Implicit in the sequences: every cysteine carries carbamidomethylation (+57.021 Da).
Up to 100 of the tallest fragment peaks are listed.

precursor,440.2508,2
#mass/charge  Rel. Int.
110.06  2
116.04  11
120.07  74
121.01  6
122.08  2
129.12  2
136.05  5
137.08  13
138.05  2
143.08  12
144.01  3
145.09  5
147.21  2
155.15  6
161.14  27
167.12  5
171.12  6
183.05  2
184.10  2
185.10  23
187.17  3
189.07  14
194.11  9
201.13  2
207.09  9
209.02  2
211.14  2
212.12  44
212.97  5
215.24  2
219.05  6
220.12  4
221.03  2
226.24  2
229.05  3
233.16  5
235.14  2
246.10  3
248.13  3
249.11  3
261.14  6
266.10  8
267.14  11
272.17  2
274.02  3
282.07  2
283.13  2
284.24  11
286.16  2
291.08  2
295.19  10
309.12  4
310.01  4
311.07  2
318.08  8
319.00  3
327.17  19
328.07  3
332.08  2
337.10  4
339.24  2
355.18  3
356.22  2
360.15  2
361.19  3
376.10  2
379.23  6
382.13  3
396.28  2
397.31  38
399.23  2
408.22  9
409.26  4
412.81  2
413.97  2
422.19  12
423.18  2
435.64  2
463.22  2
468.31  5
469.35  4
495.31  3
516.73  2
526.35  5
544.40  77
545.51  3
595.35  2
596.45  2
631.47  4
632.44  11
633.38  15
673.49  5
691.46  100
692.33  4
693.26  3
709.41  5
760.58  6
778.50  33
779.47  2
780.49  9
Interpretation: TSFFLVR(+10) 99%
Modifications: a heavy SILAC label on R7; Molecular formula: C36[13C]6H64N6[15N]4O10; Theoretical neutral mass: 878.4890 Da; Precursor error: -2.2 ppm; Explained intensity: 52%; Bond coverage: 6 of 6; Source protein: ATP-dependent RNA helicase DDX54 (DDX54, Q8TDD1); Protein positions: 313-319
Peak assignments: 185.10: y1; 284.24: y2; 397.31: y3; 544.40: y4; 691.46: y5; 778.50: y6; 189.07: b2; 167.12: y1-18; 267.14: y2-17; 171.12: b2-18; 318.08: b3-18; 161.14: a2; 120.07: immonium F; 545.51: y4 M+1; 692.33: y5 M+1; 779.47: y6 M+1

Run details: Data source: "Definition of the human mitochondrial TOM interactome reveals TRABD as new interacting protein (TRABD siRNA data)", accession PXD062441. In terms of species, the sample is from Homo sapiens. Experimental condition: strain: HEK293 Flp-In T-REx; material: whole cell lysate; medium: SILAC DMEM high glucose with 10% dialyzed FBS; time: 72 h after siRNA transfection; silac mix: TRABD siRNA versus non-targeting siRNA. Peptides were produced with trypsin as the protease. Fragmentation: HCD; instrument: Orbitrap Ascend. MS2 resolution: low (0.5 m/z tolerance).